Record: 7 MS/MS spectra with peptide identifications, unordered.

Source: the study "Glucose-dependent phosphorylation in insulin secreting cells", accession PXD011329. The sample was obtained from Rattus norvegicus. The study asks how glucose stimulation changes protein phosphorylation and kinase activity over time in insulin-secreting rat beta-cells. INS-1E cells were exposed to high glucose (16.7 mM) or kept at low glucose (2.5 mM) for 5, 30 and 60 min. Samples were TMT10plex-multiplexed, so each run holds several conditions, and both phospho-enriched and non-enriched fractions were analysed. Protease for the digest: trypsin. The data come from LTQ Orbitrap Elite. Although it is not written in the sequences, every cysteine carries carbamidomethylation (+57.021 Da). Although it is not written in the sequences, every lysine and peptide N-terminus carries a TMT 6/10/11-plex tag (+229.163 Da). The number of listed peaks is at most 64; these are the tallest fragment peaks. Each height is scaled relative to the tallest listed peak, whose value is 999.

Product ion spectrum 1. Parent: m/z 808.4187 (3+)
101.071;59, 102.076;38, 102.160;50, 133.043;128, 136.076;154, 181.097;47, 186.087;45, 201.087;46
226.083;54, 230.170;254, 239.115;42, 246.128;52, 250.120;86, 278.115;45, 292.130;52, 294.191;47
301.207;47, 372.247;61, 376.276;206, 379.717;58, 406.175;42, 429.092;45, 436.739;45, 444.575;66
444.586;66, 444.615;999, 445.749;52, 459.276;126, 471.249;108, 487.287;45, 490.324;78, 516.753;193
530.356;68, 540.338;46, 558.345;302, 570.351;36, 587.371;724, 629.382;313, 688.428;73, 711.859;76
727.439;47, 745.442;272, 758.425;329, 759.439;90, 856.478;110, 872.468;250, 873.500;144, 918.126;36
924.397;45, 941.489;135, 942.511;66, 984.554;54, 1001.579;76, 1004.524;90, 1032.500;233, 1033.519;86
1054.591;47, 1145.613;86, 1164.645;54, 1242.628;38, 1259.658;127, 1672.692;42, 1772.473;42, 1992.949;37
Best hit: AASVAENCINYQQGTPNK (99%)
Modified residues: only the fixed ones | Calculated mass: 2422.2317 Da
Explained peaks: 376.276 = y(1), 490.324 = y(2), 587.371 = y(3), 294.191 = y(3)^2+, 745.442 = y(5), 873.500 = y(6), 301.207 = b(1), 372.247 = b(2), 459.276 = b(3), 558.345 = b(4), 629.382 = b(5), 758.425 = b(6), 872.468 = b(7), 1032.500 = b(8), 570.351 = y(3)-NH3, 856.478 = y(6)-NH3, 540.338 = b(4)-H2O, 186.087 = internal QG, 201.087 = internal AE, 250.120 = internal NY-CO, 278.115 = internal NY, 292.130 = internal YQ, 406.175 = internal NYQ, 101.071 = imm. Q, 133.043 = imm. C(cam), 136.076 = imm. Y, 230.170 = whole tag

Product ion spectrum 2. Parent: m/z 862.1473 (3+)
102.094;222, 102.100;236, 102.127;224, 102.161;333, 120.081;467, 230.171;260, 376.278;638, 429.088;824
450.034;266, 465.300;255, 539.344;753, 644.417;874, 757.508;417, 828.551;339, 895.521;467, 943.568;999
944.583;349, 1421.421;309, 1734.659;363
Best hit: TTVLLADINDFGTVNEIYK (90%)
Modified residues: only the fixed ones | Calculated mass: 2583.4202 Da
Explained peaks: 376.278 = y(1), 539.344 = y(2), 895.521 = y(5), 644.417 = b(4), 757.508 = b(5), 828.551 = b(6), 943.568 = b(7), 120.081 = imm. F, 230.171 = whole tag

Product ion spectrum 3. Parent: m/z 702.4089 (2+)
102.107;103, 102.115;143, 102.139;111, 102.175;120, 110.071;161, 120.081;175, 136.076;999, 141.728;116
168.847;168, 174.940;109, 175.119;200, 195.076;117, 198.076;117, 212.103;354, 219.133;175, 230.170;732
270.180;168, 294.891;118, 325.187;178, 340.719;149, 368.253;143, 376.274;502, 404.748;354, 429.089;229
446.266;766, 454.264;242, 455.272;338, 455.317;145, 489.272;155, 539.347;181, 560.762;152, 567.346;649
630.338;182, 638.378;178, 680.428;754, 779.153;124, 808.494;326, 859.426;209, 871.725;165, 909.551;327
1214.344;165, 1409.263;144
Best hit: HSLLQTLYSI (99%)
Modified residues: only the fixed ones | Calculated mass: 1402.8023 Da
Explained peaks: 219.133 = y(2), 454.264 = b(2), 567.346 = b(3), 680.428 = b(4), 808.494 = b(5), 404.748 = b(5)^2+, 909.551 = b(6), 455.272 = b(6)^2+, 446.266 = b(6)-H2O^2+, 539.347 = a(3), 110.071 = imm. H, 136.076 = imm. Y, 230.170 = whole tag

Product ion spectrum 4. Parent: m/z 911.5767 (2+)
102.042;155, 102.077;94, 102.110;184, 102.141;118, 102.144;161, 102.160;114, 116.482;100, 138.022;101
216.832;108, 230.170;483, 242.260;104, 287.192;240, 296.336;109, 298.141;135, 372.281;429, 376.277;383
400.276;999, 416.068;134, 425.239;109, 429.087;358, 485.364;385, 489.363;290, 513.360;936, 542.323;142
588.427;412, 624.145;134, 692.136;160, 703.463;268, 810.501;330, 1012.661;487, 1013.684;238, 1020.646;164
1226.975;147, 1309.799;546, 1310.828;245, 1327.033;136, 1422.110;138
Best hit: GLLPAEPIVDVLK (99%)
Modified residues: only the fixed ones | Calculated mass: 1821.1381 Da
Explained peaks: 376.277 = y(1), 489.363 = y(2), 588.427 = y(3), 703.463 = y(4), 1012.661 = y(7), 1309.799 = y(10), 287.192 = b(1), 400.276 = b(2), 513.360 = b(3), 810.501 = b(6), 1020.646 = b(8), 372.281 = a(2), 485.364 = a(3), 298.141 = internal PAE, 425.239 = internal PIVD, 230.170 = whole tag

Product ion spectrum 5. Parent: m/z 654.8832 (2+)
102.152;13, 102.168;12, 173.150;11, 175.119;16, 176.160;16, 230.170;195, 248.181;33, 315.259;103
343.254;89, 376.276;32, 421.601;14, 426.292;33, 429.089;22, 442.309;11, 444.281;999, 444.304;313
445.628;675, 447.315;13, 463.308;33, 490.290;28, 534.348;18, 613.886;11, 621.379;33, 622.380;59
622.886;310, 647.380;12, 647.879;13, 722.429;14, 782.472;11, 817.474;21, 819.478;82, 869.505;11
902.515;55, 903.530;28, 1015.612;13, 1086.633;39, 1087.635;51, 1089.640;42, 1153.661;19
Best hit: IM(ox)PTSASK (90%)
Modified residues: oxidation on M2 | Calculated mass: 1307.7525 Da
Explained peaks: 376.276 = y(1), 463.308 = y(2), 534.348 = y(3), 621.379 = y(4), 722.429 = y(5), 819.478 = y(6), 343.254 = b(1), 490.290 = b(2), 902.515 = y(7)-CH4SO, 426.292 = b(2)-CH4SO, 315.259 = a(1), 622.886 = parent-CH4SO^2+, 230.170 = whole tag

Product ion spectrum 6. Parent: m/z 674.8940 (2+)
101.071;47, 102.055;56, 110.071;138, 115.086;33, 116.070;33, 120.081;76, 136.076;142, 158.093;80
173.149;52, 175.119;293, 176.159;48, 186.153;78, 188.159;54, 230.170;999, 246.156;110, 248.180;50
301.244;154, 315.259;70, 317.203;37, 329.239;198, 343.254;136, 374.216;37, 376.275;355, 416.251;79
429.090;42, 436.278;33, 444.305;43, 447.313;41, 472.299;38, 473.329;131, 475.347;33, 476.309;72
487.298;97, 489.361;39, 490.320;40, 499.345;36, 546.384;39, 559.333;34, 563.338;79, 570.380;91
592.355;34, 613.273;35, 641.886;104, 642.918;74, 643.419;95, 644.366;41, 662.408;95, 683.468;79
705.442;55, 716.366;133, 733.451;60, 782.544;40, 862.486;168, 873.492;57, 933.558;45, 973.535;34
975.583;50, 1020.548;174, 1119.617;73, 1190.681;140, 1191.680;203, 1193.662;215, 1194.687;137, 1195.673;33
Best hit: VFSVAELQAR (99%)
Modified residues: only the fixed ones | Calculated mass: 1347.7713 Da
Explained peaks: 175.119 = y(1), 246.156 = y(2), 374.216 = y(3), 487.298 = y(4), 873.492 = y(8), 1020.548 = y(9), 329.239 = b(1), 476.309 = b(2), 563.338 = b(3), 662.408 = b(4), 733.451 = b(5), 862.486 = b(6), 975.583 = b(7), 158.093 = y(1)-NH3, 301.244 = a(1), 101.071 = imm. Q, 102.055 = imm. E, 120.081 = imm. F, 230.170 = whole tag

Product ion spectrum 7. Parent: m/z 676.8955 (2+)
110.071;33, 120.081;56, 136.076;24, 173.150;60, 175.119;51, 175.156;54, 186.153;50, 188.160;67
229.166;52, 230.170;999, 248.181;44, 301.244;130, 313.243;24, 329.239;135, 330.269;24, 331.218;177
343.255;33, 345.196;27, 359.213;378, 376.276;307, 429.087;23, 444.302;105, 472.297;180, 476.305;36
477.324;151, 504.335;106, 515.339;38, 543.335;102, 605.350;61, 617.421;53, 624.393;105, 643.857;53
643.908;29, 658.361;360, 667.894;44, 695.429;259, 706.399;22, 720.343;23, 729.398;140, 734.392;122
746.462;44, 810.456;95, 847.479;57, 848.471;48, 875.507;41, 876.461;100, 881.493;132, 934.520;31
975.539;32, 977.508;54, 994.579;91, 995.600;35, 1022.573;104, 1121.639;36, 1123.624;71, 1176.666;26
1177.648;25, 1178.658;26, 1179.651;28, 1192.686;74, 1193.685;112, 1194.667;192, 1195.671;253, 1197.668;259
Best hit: EIADAFTK (99%)
Modified residues: only the fixed ones | Calculated mass: 1351.7753 Da
Explained peaks: 376.276 = y(1), 477.324 = y(2), 624.393 = y(3), 695.429 = y(4), 810.456 = y(5), 881.493 = y(6), 994.579 = y(7), 359.213 = b(1), 472.297 = b(2), 543.335 = b(3), 658.361 = b(4), 729.398 = b(5), 876.461 = b(6), 977.508 = b(7), 331.218 = a(1), 444.302 = a(2), 515.339 = a(3), 848.471 = a(6), 667.894 = parent-H2O^2+, 120.081 = imm. F, 230.170 = whole tag